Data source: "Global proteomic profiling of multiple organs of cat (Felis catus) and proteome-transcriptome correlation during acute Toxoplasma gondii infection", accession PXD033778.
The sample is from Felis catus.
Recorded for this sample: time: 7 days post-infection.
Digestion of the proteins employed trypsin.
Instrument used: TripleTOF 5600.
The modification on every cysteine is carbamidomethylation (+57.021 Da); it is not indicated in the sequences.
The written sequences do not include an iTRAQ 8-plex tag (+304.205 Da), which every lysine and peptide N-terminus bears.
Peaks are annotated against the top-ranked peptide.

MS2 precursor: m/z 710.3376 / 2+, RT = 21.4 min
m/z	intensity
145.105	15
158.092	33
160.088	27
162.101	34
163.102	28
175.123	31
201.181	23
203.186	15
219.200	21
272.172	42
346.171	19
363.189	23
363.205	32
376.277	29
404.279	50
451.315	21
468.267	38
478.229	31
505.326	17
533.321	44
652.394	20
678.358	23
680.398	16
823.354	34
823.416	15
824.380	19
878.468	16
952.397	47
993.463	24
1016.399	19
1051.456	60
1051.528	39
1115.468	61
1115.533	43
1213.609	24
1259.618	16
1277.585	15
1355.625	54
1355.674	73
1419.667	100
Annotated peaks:
b1: 404.279
b2: 533.321
y1-NH3: 158.092
y3: 363.205
y4: 478.229
a3: 652.394
y3-NH3: 346.171
y8: 1016.399
a2: 505.326
b3: 680.398
Best candidate: VEFM(+15.99)DDTSR (confidence 99%)
Modifications: oxidation on M4
Theoretical neutral mass: 1418.6654 Da
Mass error: -3.4 ppm
Bond coverage: 5 of 8
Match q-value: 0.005
From protein: Small ribosomal subunit protein eS28 (RND2, A0ABI8ASW5)
Residues: 192-200
Organism: Felis catus
Precursor neutral mass: 1418.661 Da
Stretches of unproven order: M4-D5, T7-R9